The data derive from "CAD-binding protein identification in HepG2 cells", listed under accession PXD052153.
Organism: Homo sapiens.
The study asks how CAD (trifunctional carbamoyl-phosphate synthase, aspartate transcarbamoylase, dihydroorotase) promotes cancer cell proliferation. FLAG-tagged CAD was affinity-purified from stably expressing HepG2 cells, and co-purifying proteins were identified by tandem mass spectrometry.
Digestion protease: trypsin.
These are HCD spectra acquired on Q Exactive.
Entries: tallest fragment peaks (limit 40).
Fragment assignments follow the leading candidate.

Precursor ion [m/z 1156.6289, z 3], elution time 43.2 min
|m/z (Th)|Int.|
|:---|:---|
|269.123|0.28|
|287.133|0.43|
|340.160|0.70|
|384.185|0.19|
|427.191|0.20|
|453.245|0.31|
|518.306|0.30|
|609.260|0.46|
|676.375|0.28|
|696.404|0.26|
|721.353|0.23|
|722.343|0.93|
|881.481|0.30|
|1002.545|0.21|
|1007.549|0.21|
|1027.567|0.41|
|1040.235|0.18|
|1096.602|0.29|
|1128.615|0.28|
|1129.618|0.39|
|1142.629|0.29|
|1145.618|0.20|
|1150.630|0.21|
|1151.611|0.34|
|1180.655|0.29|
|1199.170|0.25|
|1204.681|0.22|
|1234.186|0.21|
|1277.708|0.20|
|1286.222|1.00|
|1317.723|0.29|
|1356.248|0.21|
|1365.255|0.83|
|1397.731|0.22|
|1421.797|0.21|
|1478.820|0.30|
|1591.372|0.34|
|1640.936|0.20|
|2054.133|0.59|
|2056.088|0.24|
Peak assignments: 269.123 is b3-H2O | 287.133 is b3 | 340.160 is int PQN | 384.185 is b4 | 427.191 is int SPQN | 453.245 is int PQNL | 518.306 is int PGLLH | 609.260 is b6-NH3 | 696.404 is y6 | 721.353 is b7-H2O | 722.343 is b7-NH3 | 881.481 is y8 | 1027.567 is y19++ | 1150.630 is p-H2O+++ | 1180.655 is y11 | 1286.222 is y24++ | 1317.723 is y12 | 1356.248 is y26-H2O++ | 1365.255 is y26++ | 1421.797 is y27++ | 1478.820 is y28++ | 1591.372 is y30++ | 1640.936 is y15 | 2054.133 is y19
Top candidate: QASPQNLGTPGLLHPQTSPLLHSLVGQHILSVQ [90%]
Mods: none | Chemical formula: C154H251N45O46 | Calculated mass: 3466.8685 Da | Mass error: -1.0 ppm | Matched intensity: 70% | Bonds covered: 12 of 32 | Protein match: Multifunctional protein CAD (CAD, P27708) | Precursor neutral mass: 3466.865 Da | Peptide ends: one end was not made by the enzyme | Order not fixed by the main ion series: Q1-S3, G8-T9, P10-H14, P15-S18, P19-L21, S23-V25, G26-Q27, H28-Q33